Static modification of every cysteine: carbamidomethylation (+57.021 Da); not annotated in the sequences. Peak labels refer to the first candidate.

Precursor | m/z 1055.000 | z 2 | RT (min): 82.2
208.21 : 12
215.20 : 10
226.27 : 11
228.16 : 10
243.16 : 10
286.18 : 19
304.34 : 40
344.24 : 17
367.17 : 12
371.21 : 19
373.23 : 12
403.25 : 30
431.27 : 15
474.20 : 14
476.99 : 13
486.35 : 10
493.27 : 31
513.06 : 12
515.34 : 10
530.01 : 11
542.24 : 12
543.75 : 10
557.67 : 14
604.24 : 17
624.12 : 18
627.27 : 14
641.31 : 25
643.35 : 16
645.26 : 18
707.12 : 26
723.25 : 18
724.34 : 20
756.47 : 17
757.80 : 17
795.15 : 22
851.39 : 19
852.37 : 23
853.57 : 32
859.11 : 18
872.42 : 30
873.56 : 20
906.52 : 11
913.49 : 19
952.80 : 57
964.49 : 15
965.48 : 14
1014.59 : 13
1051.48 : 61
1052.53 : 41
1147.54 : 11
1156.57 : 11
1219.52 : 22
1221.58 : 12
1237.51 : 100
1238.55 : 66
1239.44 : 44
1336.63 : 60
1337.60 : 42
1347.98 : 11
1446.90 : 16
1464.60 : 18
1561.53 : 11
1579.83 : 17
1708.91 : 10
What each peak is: 286.18 b3-H2O; 344.24 y3-H2O; 403.25 b4; 493.27 y4; 604.24 y5-H2O; 627.27 b6-H2O; 645.26 b6; 723.25 y6; 756.47 b7-NH3; 851.39 y7; 872.42 b8; 873.56 b8 isotope; 964.49 y8; 1051.48 y9; 1052.53 y9 isotope; 1237.51 y10; 1238.55 y10 isotope; 1336.63 y11; 1337.60 y11 isotope; 1464.60 y12
Top hit: STDVQNQVWSLQTEMNTK
Posterior probability: 99%
Theoretical neutral mass: 2107.9844 Da
Matched intensity: 46%
Backbone bonds with an ion: 9 of 17
Protein match: Uncharacterized protein LOC327541 (fi16e01, F1Q9S3)
Residues: 125-142
Neutral mass: 2107.985 Da
Residues whose order the peaks leave open: S1-V4, Q5-N6, T13-E14, M15-K18

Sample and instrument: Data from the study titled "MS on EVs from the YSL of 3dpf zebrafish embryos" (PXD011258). The sample was obtained from Danio rerio. Recorded for this sample: material: extracellular vesicles. Digested with trypsin. Spectra were recorded on LTQ Orbitrap using HCD fragmentation. The fragment scans are low resolution (about ±0.5 m/z).